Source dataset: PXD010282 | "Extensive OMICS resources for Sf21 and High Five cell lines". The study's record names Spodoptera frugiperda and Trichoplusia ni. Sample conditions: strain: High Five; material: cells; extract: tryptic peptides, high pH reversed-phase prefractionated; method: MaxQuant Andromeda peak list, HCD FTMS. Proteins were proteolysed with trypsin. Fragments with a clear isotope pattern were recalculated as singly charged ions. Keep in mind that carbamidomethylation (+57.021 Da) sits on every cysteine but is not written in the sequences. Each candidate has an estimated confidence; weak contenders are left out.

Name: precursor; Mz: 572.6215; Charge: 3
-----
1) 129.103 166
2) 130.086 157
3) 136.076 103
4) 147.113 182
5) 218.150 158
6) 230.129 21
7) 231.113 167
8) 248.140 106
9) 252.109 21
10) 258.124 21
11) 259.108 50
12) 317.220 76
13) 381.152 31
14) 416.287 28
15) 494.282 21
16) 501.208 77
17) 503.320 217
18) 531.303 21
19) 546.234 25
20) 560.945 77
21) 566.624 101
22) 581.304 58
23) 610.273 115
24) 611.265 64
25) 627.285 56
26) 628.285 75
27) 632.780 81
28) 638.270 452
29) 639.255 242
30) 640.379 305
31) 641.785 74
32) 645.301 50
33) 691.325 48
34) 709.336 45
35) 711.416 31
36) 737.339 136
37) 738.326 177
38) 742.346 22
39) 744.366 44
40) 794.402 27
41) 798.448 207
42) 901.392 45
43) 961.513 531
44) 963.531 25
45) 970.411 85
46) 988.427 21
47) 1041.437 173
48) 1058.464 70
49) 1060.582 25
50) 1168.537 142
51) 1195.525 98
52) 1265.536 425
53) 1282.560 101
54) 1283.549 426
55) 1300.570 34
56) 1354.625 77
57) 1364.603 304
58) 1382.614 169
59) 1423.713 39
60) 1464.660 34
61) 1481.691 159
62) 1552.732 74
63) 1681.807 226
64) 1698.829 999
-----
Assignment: QFENHVYSAHSVVAK
Match confidence: 0.99
PTMs: none; Intensity explained: 59%; Bond coverage: 11 of 14; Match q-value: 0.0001; Observed mass: 1714.843 Da
Labelled peaks: 129.103 (y1-H2O), 130.086 (y1-NH3), 136.076 (imm(Y)), 147.113 (y1), 218.150 (y2), 248.140 (a2), 252.109 (internal NH), 258.124 (b2-H2O), 259.108 (b2-NH3), 317.220 (y3), 381.152 (internal ENH), 416.287 (y4), 501.208 (b4-H2O), 503.320 (y5), 566.624 (p-H2O 3+), 638.270 (b5-H2O), 639.255 (b5-NH3), 640.379 (y6), 641.785 (b11-H2O 2+), 691.325 (b12-H2O 2+), 711.416 (y7), 737.339 (b6-H2O), 738.326 (b6-NH3), 794.402 (y14 2+), 798.448 (y8), 901.392 (b7-NH3), 961.513 (y9), 1058.464 (b9-H2O), 1060.582 (y10), 1195.525 (b10-H2O), 1282.560 (b11-H2O), 1283.549 (b11-NH3), 1300.570 (b11), 1382.614 (b12-NH3), 1481.691 (b13-NH3), 1552.732 (b14-NH3)